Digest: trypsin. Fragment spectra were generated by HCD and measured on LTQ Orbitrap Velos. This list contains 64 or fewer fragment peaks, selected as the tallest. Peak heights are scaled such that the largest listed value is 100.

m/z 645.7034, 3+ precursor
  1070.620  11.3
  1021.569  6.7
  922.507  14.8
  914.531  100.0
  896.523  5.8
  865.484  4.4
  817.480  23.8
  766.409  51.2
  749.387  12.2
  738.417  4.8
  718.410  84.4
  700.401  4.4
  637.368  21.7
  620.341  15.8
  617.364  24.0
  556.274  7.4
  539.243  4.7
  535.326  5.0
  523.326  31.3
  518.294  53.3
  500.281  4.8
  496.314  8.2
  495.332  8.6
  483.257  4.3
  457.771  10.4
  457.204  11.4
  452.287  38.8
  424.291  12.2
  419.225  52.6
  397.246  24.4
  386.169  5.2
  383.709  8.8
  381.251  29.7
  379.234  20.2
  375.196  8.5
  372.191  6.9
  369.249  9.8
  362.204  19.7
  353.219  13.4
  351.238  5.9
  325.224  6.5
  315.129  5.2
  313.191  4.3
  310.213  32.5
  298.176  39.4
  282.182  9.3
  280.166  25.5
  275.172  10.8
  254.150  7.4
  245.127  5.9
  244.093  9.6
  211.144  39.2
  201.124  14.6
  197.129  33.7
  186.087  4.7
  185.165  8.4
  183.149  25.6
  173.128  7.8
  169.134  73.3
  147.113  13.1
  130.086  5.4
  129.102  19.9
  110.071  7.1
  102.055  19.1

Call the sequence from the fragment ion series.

The precursor ion at m/z 645.7034 carries charge 3+, so its neutral mass is 1934.088 Da.

y ladder, read from the C-terminal end, beginning with water plus a proton (19.018):
y1 147.113: +128.095 = K
y 275.172: +128.059 = a mass that would fit Q, or A + G
y 362.204: +87.032 = S
y 419.225: +57.021 = G
y 518.294: +99.069 = V
y 617.364: +99.070 = V
y 718.410: +101.046 = T
y 817.480: +99.070 = V
y 914.531: +97.051 = P
y 1070.620: +156.089 = a mass that would fit R, or G + V
Whole peptide (MH+) minus the last y ion: 864.48 = residues not identified by this step

The b series goes from the N-terminus, and its starting value is a proton (1.007):
b2 211.144: +210.137 = a mass that would fit L/I + P
b3 310.213: +99.069 = V
b4 381.251: +71.038 = A
b5 452.287: +71.036 = A
b6 523.326: +71.039 = A
b7 637.368: +114.042 = N
b8 766.409: +129.041 = E
b9 865.484: +99.075 = V
b10 922.507: +57.023 = G
b11 1021.569: +99.062 = V

Combined: [gap 210.137]VAAANEVGVPVTVVGS[gap 128.059]K. These steps give only the mass of each gap.

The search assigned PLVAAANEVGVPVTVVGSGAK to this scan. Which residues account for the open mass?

Gap 210.137 -> PL (210.137)
Gap 128.059 -> GA (128.059)
Calculated mass 1934.084 Da; observed 1934.088 Da.

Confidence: 0.99
Assignments: 102.06 -> immonium E, 129.10 -> y1-H2O, 130.09 -> y1-NH3, 147.11 -> y1, 169.13 -> VP-CO internal, 183.15 -> a2, 186.09 -> AN internal, 197.13 -> VP internal, 201.12 -> y2-NH3, 211.14 -> b2, 244.09 -> NE internal, 254.15 -> GVP internal, 275.17 -> y3, 280.17 -> PVT-H2O internal, 298.18 -> PVT internal, 310.21 -> b3, 315.13 -> ANE internal, 353.22 -> VGVP internal, 362.20 -> y4, 381.25 -> b4, 386.17 -> AANE internal, 397.25 -> VPVT internal, 419.23 -> y5, 424.29 -> a5, 452.29 -> b5, 457.77 -> y10^2, 495.33 -> a6, 496.31 -> PVTVV internal, 500.28 -> y6-H2O, 518.29 -> y6, 523.33 -> b6, 617.36 -> y7, 620.34 -> b7-NH3, 637.37 -> b7, 700.40 -> y8-H2O, 718.41 -> y8, 738.42 -> a8, 749.39 -> b8-NH3, 766.41 -> b8, 817.48 -> y9, 865.48 -> b9, 896.52 -> y10-H2O, 914.53 -> y10, 922.51 -> b10, 1021.57 -> b11, 1070.62 -> y12